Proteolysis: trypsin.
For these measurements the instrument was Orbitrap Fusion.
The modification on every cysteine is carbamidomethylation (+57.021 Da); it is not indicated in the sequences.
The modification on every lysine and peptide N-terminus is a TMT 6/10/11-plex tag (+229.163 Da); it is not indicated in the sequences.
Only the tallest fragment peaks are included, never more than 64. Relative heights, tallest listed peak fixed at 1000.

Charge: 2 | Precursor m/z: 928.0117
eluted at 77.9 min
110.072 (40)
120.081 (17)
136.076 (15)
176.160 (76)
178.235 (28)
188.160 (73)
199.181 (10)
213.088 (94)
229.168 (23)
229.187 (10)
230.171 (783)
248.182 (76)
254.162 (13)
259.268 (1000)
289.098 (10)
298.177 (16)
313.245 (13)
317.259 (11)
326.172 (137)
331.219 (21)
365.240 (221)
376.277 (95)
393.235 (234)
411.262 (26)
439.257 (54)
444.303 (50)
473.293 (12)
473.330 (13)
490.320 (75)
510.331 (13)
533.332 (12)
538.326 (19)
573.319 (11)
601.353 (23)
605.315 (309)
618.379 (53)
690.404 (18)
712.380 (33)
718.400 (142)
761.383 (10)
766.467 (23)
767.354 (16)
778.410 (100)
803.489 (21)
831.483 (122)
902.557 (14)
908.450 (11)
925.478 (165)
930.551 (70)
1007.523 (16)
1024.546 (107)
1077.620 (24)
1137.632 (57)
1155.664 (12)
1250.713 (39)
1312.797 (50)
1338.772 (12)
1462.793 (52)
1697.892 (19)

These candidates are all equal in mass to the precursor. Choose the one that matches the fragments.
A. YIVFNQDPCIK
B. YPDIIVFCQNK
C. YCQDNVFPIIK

Candidate B, YPDIIVFCQNK.

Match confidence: near certain, 99%
Fragment ions:
imm(F)	120.081
imm(Y)	136.076
internal PD	213.088
tag ion	230.171
internal CQ	289.098
internal PDI	326.172
a1	365.240
y1	376.277
b1	393.235
internal PDII	439.257
y2-NH3	473.293
y2	490.320
internal PDIIV	538.326
y3-NH3	601.353
b3	605.315
y3	618.379
a4	690.404
b4	718.400
y4-NH3	761.383
y4	778.410
a5	803.489
b5	831.483
a6	902.557
y5-NH3	908.450
y5	925.478
b6	930.551
y6-NH3	1007.523
y6	1024.546
b7	1077.620
y7	1137.632
y8	1250.713
y10	1462.793